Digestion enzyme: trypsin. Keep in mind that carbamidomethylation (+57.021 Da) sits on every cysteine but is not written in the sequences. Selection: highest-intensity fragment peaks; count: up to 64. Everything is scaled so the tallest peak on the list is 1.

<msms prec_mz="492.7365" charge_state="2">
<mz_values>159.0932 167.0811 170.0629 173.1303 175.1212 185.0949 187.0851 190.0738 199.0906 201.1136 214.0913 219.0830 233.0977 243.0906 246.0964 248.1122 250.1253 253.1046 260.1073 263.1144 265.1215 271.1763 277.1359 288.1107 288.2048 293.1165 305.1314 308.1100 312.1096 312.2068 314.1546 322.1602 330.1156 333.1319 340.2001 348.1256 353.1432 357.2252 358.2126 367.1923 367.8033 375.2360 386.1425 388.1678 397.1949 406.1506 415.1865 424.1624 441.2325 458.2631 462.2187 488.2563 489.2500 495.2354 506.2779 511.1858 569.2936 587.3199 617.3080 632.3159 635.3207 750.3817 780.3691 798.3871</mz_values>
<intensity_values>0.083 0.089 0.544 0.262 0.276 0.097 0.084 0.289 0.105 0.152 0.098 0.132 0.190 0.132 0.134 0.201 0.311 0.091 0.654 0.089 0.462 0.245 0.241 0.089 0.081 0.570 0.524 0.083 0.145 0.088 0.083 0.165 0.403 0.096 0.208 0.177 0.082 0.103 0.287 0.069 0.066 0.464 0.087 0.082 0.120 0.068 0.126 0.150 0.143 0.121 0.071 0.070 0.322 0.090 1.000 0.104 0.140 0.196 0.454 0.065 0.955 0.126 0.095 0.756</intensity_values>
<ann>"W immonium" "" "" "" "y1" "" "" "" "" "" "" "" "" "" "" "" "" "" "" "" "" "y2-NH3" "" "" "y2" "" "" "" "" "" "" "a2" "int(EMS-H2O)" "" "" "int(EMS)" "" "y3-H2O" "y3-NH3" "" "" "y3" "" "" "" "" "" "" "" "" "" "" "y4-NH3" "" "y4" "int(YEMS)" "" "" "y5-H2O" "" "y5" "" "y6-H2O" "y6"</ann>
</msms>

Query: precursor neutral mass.
983.458 Da, the result of (m/z minus 1.00728) times 2.

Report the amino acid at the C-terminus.
R (arginine).

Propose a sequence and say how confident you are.
WYEMSIR
Assignment confidence: very strong

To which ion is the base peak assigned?
m/z: 506.2779 | Ion: y4 | Description: the last 4 residues (MSIR), charge 1+

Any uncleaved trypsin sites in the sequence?
None present.

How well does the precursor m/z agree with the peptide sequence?
Theory gives m/z 492.7340; the error is then +5.0 ppm.

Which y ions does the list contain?
y1, y2, y3, y4, y5 and y6.